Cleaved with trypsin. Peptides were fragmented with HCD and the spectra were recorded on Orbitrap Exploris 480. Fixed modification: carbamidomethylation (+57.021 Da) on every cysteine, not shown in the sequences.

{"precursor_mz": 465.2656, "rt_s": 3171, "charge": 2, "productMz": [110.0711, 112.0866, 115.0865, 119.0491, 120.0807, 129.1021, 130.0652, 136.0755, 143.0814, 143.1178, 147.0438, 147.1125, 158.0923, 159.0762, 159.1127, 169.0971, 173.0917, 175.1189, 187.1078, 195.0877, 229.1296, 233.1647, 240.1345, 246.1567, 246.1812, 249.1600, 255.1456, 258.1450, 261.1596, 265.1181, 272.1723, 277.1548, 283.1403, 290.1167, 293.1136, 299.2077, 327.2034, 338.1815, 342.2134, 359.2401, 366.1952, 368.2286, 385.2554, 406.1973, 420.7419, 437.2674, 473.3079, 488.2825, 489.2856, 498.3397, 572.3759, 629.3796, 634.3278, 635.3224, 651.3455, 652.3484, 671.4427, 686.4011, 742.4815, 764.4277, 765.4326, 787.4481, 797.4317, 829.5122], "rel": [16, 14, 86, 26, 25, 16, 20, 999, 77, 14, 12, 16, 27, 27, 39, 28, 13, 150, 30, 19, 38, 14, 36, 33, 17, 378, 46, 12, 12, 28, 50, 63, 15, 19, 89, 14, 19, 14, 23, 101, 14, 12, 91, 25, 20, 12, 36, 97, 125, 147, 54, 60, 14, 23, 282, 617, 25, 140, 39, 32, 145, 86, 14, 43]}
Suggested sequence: AATGMILPR
Match confidence: firm, 99%
Modified residues: none
Chemical formula: C40H72N12O11S
Precursor error: +0.2 ppm
Bond coverage: 7 of 8
Order not fixed by the main ion series: none
Assignments: 175.12 is y1; 498.34 is y4; 686.40 is y6; 385.26 is y3; 787.45 is y7; 115.09 is a2; 143.08 is b2; 629.38 is y5; 272.17 is y2; 255.15 is y2-NH3; 158.09 is y1-NH3; 420.74 is y8-H2O²⁺; 290.12 is int TGM; 283.14 is b4-H2O; 112.09 is immonium R-NH3; 368.23 is y3-NH3
Probable second peptide in the scan: VSAVVGGLVK, charge 2, m/z 464.80; its peaks: 147.11 is y1; 187.11 is b2; 246.18 is y2; 258.15 is b3; 473.31 is y5; 572.38 is y6; 671.44 is y7; 742.48 is y8; 829.51 is y9